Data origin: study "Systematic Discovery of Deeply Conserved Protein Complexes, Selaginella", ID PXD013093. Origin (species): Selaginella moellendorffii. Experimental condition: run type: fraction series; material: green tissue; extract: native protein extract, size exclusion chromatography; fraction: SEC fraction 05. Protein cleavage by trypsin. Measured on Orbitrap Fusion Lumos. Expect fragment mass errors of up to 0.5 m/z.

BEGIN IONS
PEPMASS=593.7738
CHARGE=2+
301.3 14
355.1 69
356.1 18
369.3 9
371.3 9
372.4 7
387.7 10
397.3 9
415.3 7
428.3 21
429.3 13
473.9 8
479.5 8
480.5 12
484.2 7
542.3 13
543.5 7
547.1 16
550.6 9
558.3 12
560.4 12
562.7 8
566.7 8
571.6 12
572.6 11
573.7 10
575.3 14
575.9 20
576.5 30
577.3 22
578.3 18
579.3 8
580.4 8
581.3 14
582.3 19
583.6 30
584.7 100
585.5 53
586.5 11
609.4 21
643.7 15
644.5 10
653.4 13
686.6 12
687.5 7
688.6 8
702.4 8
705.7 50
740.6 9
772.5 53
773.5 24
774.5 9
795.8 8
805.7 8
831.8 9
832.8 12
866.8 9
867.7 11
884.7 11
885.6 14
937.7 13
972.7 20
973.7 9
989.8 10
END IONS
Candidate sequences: {"VDSLYESMSR": "confident, 99%"}
Molecular formula: C49H79N13O19S | Monoisotopic mass: 1185.5336 Da | Precursor error: -0.5 ppm | Explained intensity: 26% | Bond coverage: 5 of 9 | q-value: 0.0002 | Residues whose order the peaks leave open: V1-D2, S7-R10
Peak assignments: 397.3 [b4-H2O+], 415.3 [b4+], 480.5 [y4+], 560.4 [b5-H2O+], 584.7 [prec-H2O++], 609.4 [y5+], 772.5 [y6+], 773.5 [y6+ M+1], 885.6 [y7+], 972.7 [y8+], 973.7 [y8+ M+1]